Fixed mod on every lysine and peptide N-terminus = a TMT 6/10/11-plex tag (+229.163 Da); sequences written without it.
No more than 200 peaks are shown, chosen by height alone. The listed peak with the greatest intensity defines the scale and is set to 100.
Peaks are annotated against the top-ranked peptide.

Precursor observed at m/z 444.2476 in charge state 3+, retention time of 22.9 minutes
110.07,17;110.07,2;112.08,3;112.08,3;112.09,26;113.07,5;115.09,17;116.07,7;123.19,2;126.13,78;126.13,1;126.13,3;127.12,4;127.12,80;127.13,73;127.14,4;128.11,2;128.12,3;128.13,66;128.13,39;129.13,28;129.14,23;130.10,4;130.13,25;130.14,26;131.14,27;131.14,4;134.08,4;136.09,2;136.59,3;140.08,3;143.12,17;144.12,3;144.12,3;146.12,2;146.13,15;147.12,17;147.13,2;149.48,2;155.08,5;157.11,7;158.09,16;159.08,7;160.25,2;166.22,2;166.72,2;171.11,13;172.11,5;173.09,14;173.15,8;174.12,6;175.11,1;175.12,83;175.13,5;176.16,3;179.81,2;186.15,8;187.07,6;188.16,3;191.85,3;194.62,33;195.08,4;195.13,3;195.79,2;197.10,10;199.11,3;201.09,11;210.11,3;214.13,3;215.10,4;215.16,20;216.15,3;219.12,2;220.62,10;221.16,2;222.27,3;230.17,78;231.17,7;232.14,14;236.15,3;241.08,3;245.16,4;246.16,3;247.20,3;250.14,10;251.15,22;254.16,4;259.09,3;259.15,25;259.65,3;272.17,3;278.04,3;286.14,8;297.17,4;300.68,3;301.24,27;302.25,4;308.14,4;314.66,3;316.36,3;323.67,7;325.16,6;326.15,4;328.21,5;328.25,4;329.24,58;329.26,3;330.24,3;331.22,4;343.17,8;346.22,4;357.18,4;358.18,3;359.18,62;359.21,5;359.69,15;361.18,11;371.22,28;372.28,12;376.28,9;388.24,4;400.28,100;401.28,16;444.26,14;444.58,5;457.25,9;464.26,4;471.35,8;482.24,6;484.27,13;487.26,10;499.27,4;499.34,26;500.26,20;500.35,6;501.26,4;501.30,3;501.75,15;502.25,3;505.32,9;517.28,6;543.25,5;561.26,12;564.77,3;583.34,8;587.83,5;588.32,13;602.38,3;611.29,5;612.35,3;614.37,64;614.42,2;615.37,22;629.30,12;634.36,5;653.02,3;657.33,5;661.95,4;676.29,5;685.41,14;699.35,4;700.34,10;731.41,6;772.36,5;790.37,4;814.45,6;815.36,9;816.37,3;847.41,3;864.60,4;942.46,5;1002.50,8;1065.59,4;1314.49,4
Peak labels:
y(1): 175.12
y(2): 331.22
y(3): 388.24
y(3) 2+: 194.62
y(4): 517.28
y(4) 2+: 259.15
y(5) 2+: 323.67
y(6) 2+: 359.18
y(9): 1002.50
y(9) 2+: 501.75
b(1): 329.24
b(2): 400.28
b(3): 499.34
b(4): 614.37
b(5): 685.41
b(6): 814.45
y(1)-H2O: 157.11
y(1)-NH3: 158.09
y(3)-NH3: 371.22
y(4)-H2O: 499.27
y(4)-NH3: 500.26
y(4)-H2O 2+: 250.14
y(5)-NH3: 629.30
y(5)-H2O 2+: 314.66
y(6)-H2O: 699.35
y(6)-NH3: 700.34
y(7)-NH3: 815.36
a(1): 301.24
a(2): 372.28
a(3): 471.35
int AV-CO: 143.12
int DA-CO: 159.08
int AV: 171.11
int AE-CO: 173.09
int DA: 187.07
int AE: 201.09
int GR: 214.13
int VD: 215.10
int EE-H2O: 241.08
int EE: 259.09
int AVD: 286.14
int EGR-H2O: 325.16
int EGR: 343.17
int AVDA: 357.18
immonium R-NH3: 112.09
tag ion: 230.17
tag reporter: 126.13
tag reporter: 126.13
tag reporter: 126.13
tag reporter: 127.12
tag reporter: 127.12
tag reporter: 127.13
tag reporter: 127.14
tag reporter: 128.12
tag reporter: 128.13
tag reporter: 128.13
tag reporter: 129.13
tag reporter: 129.14
tag reporter: 130.13
tag reporter: 130.14
tag reporter: 131.14
tag reporter: 131.14
int AV-CO M+1: 144.12
y(3) 2+ M+1: 195.13
tag ion M+1: 231.17
y(4) 2+ M+1: 259.65
a(1) M+1: 302.25
b(1) M+1: 330.24
y(6) 2+ M+1: 359.69
b(2) M+1: 401.28
b(3) M+1: 500.35
y(4)-NH3 M+1: 501.26
y(9) 2+ M+1: 502.25
b(4) M+1: 615.37
y(7)-NH3 M+1: 816.37
Match: VAVDAEEGRR
ID confidence: 0.99
Calculated monoisotopic mass: 1329.7204 Da; Cleavages seen: 9 of 9; Neutral mass: 1329.721 Da; Order taken from the database: none

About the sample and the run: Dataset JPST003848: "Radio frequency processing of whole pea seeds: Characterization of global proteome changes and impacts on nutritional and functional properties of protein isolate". The sample is from Lathyrus oleraceus subsp. oleraceus. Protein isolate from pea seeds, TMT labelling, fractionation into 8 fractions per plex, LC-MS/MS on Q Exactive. Experimental condition: material: seed protein isolate. Cleaved with trypsin. These are HCD spectra acquired on Q Exactive.